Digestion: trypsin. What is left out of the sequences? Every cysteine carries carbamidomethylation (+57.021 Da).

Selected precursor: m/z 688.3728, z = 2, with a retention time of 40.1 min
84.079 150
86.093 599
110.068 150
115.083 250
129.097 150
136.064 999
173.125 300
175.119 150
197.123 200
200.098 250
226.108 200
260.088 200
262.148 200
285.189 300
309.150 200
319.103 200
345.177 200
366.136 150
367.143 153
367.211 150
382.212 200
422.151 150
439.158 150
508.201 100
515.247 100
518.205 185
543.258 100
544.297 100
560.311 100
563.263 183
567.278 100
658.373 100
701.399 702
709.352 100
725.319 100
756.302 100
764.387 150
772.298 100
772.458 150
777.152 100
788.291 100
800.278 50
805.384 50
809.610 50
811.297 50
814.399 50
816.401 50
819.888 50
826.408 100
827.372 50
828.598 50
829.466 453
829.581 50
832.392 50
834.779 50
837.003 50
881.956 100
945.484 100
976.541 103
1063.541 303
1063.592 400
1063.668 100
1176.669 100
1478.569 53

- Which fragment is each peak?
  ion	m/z
y1 +R	175.12
y2 +S	262.15
y6	701.40
y7 +A	772.46
y8 +G	829.47
y9 +F	976.54
y10 +S	1063.54
y11 +L	1176.67
b3 +AAG	200.10
b5-H2O	382.21
a2	115.08

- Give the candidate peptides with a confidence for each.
  AAGLSFGAPQTLSR
Match probability: 0.99
Other possibilities: none

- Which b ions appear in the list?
  b3.

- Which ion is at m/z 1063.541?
  m/z 1063.541 is identified as y10, representing the last 10 residues (SFGAPQTLSR), charge 1+.

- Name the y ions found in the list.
  y1, y2, y6, y7, y8, y9, y10 and y11.

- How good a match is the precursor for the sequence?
  Expected m/z 688.3701; deviation +4.0 ppm.